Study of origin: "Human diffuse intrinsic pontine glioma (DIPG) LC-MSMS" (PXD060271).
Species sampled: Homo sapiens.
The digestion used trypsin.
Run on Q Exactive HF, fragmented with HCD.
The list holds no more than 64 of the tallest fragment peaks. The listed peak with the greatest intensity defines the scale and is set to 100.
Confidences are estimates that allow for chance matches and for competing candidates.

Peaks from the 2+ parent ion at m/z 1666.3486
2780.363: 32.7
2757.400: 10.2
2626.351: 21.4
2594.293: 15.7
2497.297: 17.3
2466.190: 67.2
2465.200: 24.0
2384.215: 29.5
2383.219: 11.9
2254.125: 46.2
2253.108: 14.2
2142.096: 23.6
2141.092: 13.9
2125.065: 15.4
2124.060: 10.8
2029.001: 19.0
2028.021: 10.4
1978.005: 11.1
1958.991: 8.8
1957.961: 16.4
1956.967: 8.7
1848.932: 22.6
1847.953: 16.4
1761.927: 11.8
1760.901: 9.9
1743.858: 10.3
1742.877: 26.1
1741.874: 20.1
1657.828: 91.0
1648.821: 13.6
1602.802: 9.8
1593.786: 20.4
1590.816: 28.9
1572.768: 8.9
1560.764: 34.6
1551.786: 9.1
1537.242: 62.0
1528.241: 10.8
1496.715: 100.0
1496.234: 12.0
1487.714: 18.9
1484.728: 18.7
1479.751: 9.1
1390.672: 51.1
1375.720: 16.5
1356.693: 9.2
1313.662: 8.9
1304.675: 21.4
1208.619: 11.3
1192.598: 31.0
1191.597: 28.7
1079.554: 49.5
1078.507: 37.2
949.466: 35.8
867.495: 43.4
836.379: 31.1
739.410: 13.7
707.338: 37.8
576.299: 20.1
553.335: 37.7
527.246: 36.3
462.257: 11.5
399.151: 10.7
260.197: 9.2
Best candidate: IVKPN[+0.9840]GEKPDEFESGISQALLELEMNSDLK
Confidence in the match: strong
Modifications: deamidation on N5
Monoisotopic mass: 3330.6541 Da
Precursor mass error: +8.6 ppm
Share of listed intensity explained: 68%
From protein: Small ribosomal subunit protein eS7 (RPS7, P62081)
Species: Homo sapiens
Precursor neutral mass: 3330.683 Da
Order not fixed by the main ion series: I1-K3, P4-N5, G6-E7, P9-D10, F12-E13, G15-I16, S17-Q18, S27-D28, L29-K30
Explained peaks:
| m/z | ion |
|---|---|
| 260.20 | y2 |
| 399.15 | PN[+0.9840]GE internal |
| 462.26 | y4 |
| 527.25 | PN[+0.9840]GEK internal |
| 553.34 | b5 |
| 576.30 | y5 |
| 707.34 | y6 |
| 739.41 | b7 |
| 836.38 | y7 |
| 867.50 | b8 |
| 949.47 | y8 |
| 1078.51 | y9 |
| 1079.55 | b10 |
| 1191.60 | y10 |
| 1192.60 | y10 iso1 |
| 1208.62 | b11 |
| 1304.68 | y11 |
| 1375.72 | y12 |
| 1484.73 | b13 |
| 1487.71 | y27-NH3(2+) |
| 1496.23 | y27(2+) |
| 1528.24 | b28-NH3(2+) |
| 1572.77 | y14-H2O |
| 1590.82 | y14 |
| 1657.83 | precursor-NH3(2+) |
| 1741.87 | b16 |
| 1742.88 | y16-H2O |
| 1743.86 | y16-NH3 |
| 1760.90 | y16 |
| 1847.95 | y17 |
| 1956.97 | b18 |
| 1957.96 | b18 iso1 |
| 1958.99 | y18-H2O |
| 2028.02 | b19 |
| 2124.06 | y19 |
| 2125.07 | y19 iso1 |
| 2141.09 | b20 |
| 2142.10 | b20 iso1 |
| 2253.11 | y20 |
| 2254.13 | b21 |
| 2383.22 | b22 |
| 2384.22 | b22 iso1 |
| 2465.20 | y22 |
| 2466.19 | y22 iso1 |